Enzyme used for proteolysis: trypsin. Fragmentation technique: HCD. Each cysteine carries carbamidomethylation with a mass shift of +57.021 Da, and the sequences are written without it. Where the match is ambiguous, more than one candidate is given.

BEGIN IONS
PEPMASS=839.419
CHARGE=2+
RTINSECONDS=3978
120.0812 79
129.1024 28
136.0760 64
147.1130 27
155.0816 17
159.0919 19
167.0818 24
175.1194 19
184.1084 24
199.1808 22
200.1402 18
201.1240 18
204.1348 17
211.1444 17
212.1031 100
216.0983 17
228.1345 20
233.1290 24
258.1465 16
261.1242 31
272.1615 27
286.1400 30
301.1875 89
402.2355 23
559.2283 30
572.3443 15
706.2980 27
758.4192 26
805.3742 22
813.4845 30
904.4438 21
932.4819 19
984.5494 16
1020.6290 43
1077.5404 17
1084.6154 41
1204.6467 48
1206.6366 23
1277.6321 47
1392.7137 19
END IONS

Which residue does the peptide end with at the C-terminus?
Lysine, symbol K.

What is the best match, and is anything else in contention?
TGIEPYLVVFHDCK
Confidence in the match: confident, 99%

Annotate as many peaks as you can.
m/z 147.11: y1
m/z 559.23: y4
m/z 706.30: y5
m/z 805.37: y6
m/z 904.44: y7
m/z 1277.63: y10
m/z 272.16: b3
m/z 129.10: y1-H2O
m/z 572.34: internal-PYLVV
m/z 120.08: Imm-F
m/z 136.08: Imm-Y

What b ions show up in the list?
b3.